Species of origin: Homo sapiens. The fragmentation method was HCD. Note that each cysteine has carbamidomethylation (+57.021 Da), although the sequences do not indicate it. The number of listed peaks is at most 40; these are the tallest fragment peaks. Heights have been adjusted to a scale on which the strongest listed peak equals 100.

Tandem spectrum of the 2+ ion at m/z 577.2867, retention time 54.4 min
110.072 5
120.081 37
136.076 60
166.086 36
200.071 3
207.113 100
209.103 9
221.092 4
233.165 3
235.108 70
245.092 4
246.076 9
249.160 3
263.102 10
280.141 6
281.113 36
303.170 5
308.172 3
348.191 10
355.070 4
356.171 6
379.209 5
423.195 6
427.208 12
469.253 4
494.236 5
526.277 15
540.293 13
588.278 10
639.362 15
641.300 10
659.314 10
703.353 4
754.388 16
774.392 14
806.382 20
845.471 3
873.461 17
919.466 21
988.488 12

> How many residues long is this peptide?
It contains 10 residues.

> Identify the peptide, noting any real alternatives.
AYLFAHAVDF, probability 0.99

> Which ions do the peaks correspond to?
110.07 imm H | 120.08 imm F | 136.08 imm Y | 166.09 y(1) | 207.11 a(2) | 209.10 AH internal | 235.11 b(2) | 263.10 y(2)-H2O | 280.14 AHA internal | 281.11 y(2) | 308.17 HAV internal | 348.19 b(3) | 356.17 FAH internal | 379.21 AHAV internal | 423.20 HAVD internal | 427.21 FAHA internal | 469.25 LFAH internal | 588.28 y(5) | 641.30 y(6)-H2O | 659.31 y(6) | 703.35 b(6) | 774.39 b(7) | 806.38 y(7) | 845.47 a(8) | 873.46 b(8) | 919.47 y(8) | 988.49 b(9)

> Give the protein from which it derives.
Pre-rRNA-processing protein TSR1 homolog (TSR1, Q2NL82), residues 251 to 260.

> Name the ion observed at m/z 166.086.
m/z 166.086 is labelled y(1), which refers to the last residue (F), charge 1+.